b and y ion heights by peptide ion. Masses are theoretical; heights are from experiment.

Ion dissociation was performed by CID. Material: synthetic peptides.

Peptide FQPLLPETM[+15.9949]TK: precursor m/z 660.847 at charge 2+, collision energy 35
(276.134 0.300) (b(2))
(486.271 0.040) (b(4))
(523.284 1.000) (y(9)^2)
(599.355 0.260) (b(5))
(722.339 0.470) (y(6))
(835.423 0.100) (y(7))
(948.507 0.020) (y(8))
(1045.560 0.750) (y(9))

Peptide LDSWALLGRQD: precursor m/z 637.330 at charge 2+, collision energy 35
(229.118 0.036) (b(2))
(262.103 0.109) (y(2))
(316.150 0.036) (b(3))
(386.719 0.073) (y(7)^2)
(418.204 0.164) (y(3))
(475.226 1.000) (y(4))
(479.759 0.036) (y(8)^2)
(502.230 0.091) (b(4))
(506.782 0.127) (b(9)^2)
(523.275 0.146) (y(9)^2)
(570.812 0.964) (b(10)^2)
(573.267 0.218) (b(5))
(580.788 0.182) (y(10)^2)
(588.310 0.491) (y(5))
(686.351 0.309) (b(6))
(701.394 0.327) (y(6))
(772.431 0.345) (y(7))
(799.435 0.509) (b(7))
(856.456 0.109) (b(8))
(958.510 0.091) (y(8))
(1012.557 0.345) (b(9))
(1045.542 0.109) (y(9))

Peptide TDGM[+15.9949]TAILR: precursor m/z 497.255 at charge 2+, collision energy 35
(175.119 0.291) (y(1))
(217.082 0.400) (b(2))
(274.103 0.091) (b(3))
(288.203 0.746) (y(2))
(360.707 0.055) (y(6)^2)
(389.218 0.127) (y(7)^2)
(401.287 0.509) (y(3))
(421.139 0.436) (b(4))
(446.731 0.164) (y(8)^2)
(472.324 0.491) (y(4))
(522.186 0.091) (b(5))
(573.372 0.655) (y(5))
(593.224 0.091) (b(6))
(706.308 0.127) (b(7))
(720.407 0.109) (y(6))
(777.429 1.000) (y(7))
(819.392 0.146) (b(8))
(892.456 0.055) (y(8))

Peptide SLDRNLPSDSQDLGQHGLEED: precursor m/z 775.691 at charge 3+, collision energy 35
(263.087 0.020) (y(2))
(392.130 0.040) (y(3))
(499.233 0.030) (y(9)^2)
(543.265 0.020) (b(10)^2)
(607.294 0.060) (b(11)^2)
(620.776 0.010) (y(11)^2)
(664.292 0.090) (y(12)^2)
(699.294 0.180) (y(6))
(721.350 0.210) (b(13)^2)
(749.860 0.020) (b(14)^2)
(796.431 0.010) (b(7))
(813.848 0.150) (y(15)^2)
(882.419 0.060) (b(16)^2)
(883.463 0.020) (b(8))
(884.374 0.130) (y(8))
(910.930 0.020) (b(17)^2)
(967.472 0.470) (b(18)^2)
(997.458 0.040) (y(9))
(998.490 0.050) (b(9))
(1031.993 1.000) (b(19)^2)
(1062.975 0.020) (y(19)^2)
(1096.514 0.140) (b(20)^2)
(1112.485 0.040) (y(10))
(1328.608 0.020) (b(12))

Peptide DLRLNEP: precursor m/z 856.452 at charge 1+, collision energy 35
(472.240 0.020) (y(4))
(498.303 0.030) (b(4))
(628.341 0.030) (y(5))
(741.425 1.000) (y(6))

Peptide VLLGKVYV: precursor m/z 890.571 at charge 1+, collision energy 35
(326.244 0.030) (b(3))
(380.218 0.020) (y(3))
(383.265 0.050) (b(4))
(508.313 0.030) (y(4))
(511.360 0.230) (b(5))
(565.334 0.070) (y(5))
(610.429 1.000) (b(6))
(678.419 0.100) (y(6))
(773.492 0.790) (b(7))
(791.503 0.030) (y(7))

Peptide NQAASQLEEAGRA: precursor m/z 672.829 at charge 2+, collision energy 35
(243.109 0.230) (b(2))
(246.156 0.050) (y(2))
(303.178 0.240) (y(3))
(314.146 0.250) (b(3))
(373.196 0.010) (y(7)^2)
(374.215 0.280) (y(4))
(385.183 0.210) (b(4))
(437.225 0.040) (y(8)^2)
(472.215 0.060) (b(5))
(480.741 0.020) (y(9)^2)
(503.257 0.380) (y(5))
(551.778 0.020) (y(11)^2)
(600.274 0.120) (b(6))
(615.807 0.070) (y(12)^2)
(628.305 1.000) (b(12)^2)
(632.300 0.460) (y(6))
(713.358 0.170) (b(7))
(745.384 0.380) (y(7))
(842.400 0.170) (b(8))
(873.442 0.210) (y(8))
(960.474 0.760) (y(9))
(971.443 0.190) (b(9))
(1031.512 0.510) (y(10))
(1042.480 0.180) (b(10))
(1099.501 0.080) (b(11))
(1102.549 0.640) (y(11))

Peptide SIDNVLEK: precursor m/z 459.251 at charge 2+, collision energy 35
(147.113 0.020) (y(1))
(201.123 0.210) (b(2))
(276.155 0.040) (y(2))
(316.150 0.030) (b(3))
(389.239 0.040) (y(3))
(415.735 0.030) (y(7)^2)
(430.193 0.010) (b(4))
(488.308 0.010) (y(4))
(529.262 0.030) (b(5))
(602.351 0.050) (y(5))
(642.346 0.020) (b(6))
(717.378 1.000) (y(6))
(771.388 0.030) (b(7))